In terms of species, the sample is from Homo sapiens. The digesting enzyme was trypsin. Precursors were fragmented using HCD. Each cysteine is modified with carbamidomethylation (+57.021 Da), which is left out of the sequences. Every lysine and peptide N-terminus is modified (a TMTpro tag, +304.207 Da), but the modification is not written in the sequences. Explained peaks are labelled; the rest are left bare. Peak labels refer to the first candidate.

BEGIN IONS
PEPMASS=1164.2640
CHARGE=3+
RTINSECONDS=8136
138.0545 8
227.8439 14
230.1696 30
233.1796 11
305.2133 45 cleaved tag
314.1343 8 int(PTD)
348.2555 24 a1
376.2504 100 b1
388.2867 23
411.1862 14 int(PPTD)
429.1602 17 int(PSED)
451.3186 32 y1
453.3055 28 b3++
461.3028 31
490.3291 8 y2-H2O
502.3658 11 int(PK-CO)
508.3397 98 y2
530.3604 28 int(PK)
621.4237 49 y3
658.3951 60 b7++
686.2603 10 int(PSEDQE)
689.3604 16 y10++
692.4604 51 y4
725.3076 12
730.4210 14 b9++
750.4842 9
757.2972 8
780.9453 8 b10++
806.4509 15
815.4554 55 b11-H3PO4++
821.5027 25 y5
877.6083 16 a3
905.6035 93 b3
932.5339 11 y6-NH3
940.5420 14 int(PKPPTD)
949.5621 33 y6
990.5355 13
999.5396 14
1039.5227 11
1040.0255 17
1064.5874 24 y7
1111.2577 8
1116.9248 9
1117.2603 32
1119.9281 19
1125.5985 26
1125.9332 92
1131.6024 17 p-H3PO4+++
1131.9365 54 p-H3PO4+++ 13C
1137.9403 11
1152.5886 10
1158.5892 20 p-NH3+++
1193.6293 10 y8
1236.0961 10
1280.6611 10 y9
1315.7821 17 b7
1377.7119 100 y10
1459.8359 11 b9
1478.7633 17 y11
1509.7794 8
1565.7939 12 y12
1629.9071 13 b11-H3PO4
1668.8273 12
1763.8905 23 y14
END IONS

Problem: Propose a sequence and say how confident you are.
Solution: APKPPTDGSTS[Phospho]PTSTPSEDQEALGK (near certain, 98%)

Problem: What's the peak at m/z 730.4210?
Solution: m/z 730.4210 corresponds to b9++, i.e. the first 9 residues (APKPPTDGS), charge 2+.

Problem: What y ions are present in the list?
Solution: y1, y2, y3, y4, y5, y6, y7, y8, y9, y10, y11, y12 and y14.